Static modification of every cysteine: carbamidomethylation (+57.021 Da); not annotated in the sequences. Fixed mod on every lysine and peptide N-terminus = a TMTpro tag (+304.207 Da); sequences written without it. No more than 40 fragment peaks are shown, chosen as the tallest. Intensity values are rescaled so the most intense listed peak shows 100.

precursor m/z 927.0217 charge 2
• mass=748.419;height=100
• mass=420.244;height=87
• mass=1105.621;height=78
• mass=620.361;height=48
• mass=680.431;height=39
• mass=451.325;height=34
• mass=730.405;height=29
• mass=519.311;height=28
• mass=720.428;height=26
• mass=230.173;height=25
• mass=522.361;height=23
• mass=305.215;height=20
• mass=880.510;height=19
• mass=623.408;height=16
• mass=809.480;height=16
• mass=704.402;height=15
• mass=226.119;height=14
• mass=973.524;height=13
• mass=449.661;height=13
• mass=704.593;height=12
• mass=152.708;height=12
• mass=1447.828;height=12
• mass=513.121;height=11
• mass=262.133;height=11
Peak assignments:
451.325 y1
522.361 y2
623.408 y3
680.431 y4
809.480 y5
880.510 y6
1105.621 y8
420.244 b1
519.311 b2
620.361 b3
748.419 b4
973.524 b6
730.405 b4-H2O
720.428 a4
226.119 internal QP
305.215 cleaved tag
Best match: DVTQPQAEGTAK 0.99
Mods: only the fixed ones | Calculated monoisotopic mass: 1852.0187 Da | Explained intensity: 84% | Cleavages seen: 10 of 11 | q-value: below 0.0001 | Source protein: Protein piccolo (Pclo, Q9QYX7) | Order not shown by the fragments: P5-Q6

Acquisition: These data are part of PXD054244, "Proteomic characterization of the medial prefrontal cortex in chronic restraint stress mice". Derived from Mus musculus. Sample details: material: medial prefrontal cortex. Proteolytic enzyme: trypsin. The experiment used Orbitrap Fusion Lumos as its mass spectrometer.